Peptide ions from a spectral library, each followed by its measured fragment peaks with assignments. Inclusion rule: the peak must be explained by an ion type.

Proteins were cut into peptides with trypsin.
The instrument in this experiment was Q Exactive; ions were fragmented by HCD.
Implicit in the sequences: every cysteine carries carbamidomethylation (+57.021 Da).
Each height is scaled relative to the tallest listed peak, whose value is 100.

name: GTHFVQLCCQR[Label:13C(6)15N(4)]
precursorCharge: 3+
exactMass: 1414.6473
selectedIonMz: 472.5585
| m/z | I(rel) | Annotation |
| :--- | :--- | :--- |
| 120.081 | 100 | imm. F |
| 633.248 | 83 | y4 |
| 185.128 | 73 | y1 |
| 110.072 | 68 | imm. H |
| 133.043 | 64 | imm. C(cam) |
| 101.072 | 41 | imm. Q |
| 296.134 | 33 | b3 |
| 443.205 | 31 | b4 |
| 746.333 | 21 | y5 |
| 670.327 | 21 | b6 |
| 542.280 | 19 | b5 |
| 159.077 | 17 | b2 |
| 313.190 | 15 | y2 |
| 514.279 | 11 | a5 |
| 141.066 | 11 | b2-H2O |
| 616.221 | 10 | y4-NH3 |
| 317.127 | 10 | y4++ |
Estimated confidence: high, 99%

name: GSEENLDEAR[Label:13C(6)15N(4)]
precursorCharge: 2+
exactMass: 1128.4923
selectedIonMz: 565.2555
| m/z | I(rel) | Annotation |
| :--- | :--- | :--- |
| 500.233 | 100 | y4 |
| 727.364 | 100 | y6 |
| 102.056 | 92 | imm. E |
| 185.128 | 85 | y1 |
| 256.165 | 63 | y2 |
| 127.051 | 56 | b2-H2O |
| 613.320 | 54 | y5 |
| 385.210 | 28 | y3 |
| 145.061 | 26 | b2 |
| 256.093 | 25 | b3-H2O |
| 117.066 | 20 | a2 |
Estimated confidence: high, 99%

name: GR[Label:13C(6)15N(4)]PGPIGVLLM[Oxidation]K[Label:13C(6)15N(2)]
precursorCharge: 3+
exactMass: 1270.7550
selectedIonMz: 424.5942
| m/z | I(rel) | Annotation |
| :--- | :--- | :--- |
| 137.117 | 100 | y1-H2O |
| 378.213 | 91 | b4 |
| 238.136 | 60 | b5++ |
| 302.163 | 57 | y2 |
| 155.127 | 44 | y1 |
| 207.113 | 38 | b2-NH3 |
| 528.327 | 25 | y4 |
| 645.363 | 23 | b7 |
| 323.183 | 22 | b7++ |
| 684.419 | 20 | y6 |
| 238.162 | 19 | y2-CH4SO |
| 351.248 | 18 | y3-CH4SO |
| 620.420 | 18 | y6-CH4SO |
| 270.182 | 17 | int(IGV) |
| 464.332 | 15 | y4-CH4SO |
| 224.139 | 12 | b2 |
Estimated confidence: high, 99%